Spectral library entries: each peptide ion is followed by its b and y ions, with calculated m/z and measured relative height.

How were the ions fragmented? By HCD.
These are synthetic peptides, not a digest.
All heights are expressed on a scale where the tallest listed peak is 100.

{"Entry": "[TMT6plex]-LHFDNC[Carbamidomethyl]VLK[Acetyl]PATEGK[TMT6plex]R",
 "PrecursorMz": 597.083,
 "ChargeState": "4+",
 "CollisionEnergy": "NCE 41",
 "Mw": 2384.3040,
 "MZ": [175.119, 240.660, 295.203, 314.194, 343.254, 359.724, 371.708, 410.248, 428.729, 445.766, 480.313, 494.293, 508.745, 579.346, 589.398, 627.382, 635.888, 685.422, 718.441, 742.409, 765.437, 819.489, 822.459, 856.451, 890.526, 987.578, 1016.482, 1157.684, 1228.635, 1270.768],
 "int": [13, 15, 12, 7, 39, 1, 49, 3, 32, 8, 71, 100, 15, 39, 7, 8, 30, 10, 2, 14, 2, 3, 2, 11, 3, 30, 2, 2, 1, 1],
 "assignment": ["y1", "b2^2", "y3^2", "b3^2", "b1", "y4^2", "b4^2", "y5^2", "b5^2", "y6^2", "b2", "y7^2", "b6^2", "y8^2", "y3", "b3", "y9^2", "y10^2", "y4", "b4", "y11^2", "y5", "y12^2", "b5", "y6", "y7", "b6", "y8", "b8", "y9"]}

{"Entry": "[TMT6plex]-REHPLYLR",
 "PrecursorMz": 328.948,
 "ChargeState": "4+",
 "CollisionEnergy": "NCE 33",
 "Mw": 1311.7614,
 "MZ": [175.119, 193.639, 218.129, 258.161, 282.679, 288.203, 326.690, 331.205, 375.216, 386.271, 431.758, 451.266, 515.314, 564.350, 652.373, 661.403],
 "int": [36, 10, 5, 44, 2, 24, 100, 3, 13, 6, 5, 59, 17, 36, 3, 3],
 "assignment": ["y1", "b1^2", "b3^3", "b2^2", "y4^2", "y2", "b3^2", "y5^2", "b4^2", "b1", "b5^2", "y3", "b2", "y4", "b3", "y5"]}

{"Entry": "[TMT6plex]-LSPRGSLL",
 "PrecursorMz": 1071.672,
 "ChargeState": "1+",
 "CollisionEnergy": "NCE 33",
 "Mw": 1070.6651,
 "MZ": [343.254, 430.286, 642.393, 683.440, 729.425, 827.494, 940.578],
 "int": [72, 100, 91, 76, 33, 22, 52],
 "assignment": ["b1", "b2", "y6", "b4", "y7", "b6", "b7"]}

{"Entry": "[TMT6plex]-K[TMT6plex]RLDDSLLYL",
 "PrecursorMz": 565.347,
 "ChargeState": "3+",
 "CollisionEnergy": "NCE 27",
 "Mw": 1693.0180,
 "MZ": [132.102, 295.165, 486.324, 543.837, 587.353, 643.895, 700.437, 781.969],
 "int": [12, 32, 3, 6, 2, 26, 100, 26],
 "assignment": ["y1", "y2", "b4^2", "b5^2", "b6^2", "b7^2", "b8^2", "b9^2"]}

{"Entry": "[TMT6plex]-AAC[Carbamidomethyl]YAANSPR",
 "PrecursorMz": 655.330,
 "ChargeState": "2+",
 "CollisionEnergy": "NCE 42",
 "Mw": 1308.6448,
 "MZ": [175.119, 272.172, 301.207, 359.204, 372.244, 532.275, 544.284, 615.321, 695.338, 766.376, 778.384, 837.413, 938.415, 951.456, 1009.452],
 "int": [72, 75, 79, 45, 49, 100, 21, 24, 100, 100, 23, 69, 21, 34, 51],
 "assignment": ["y1", "y2", "b1", "y3", "b2", "b3", "y5", "y6", "b4", "b5", "y7", "b6", "y8", "b7", "y9"]}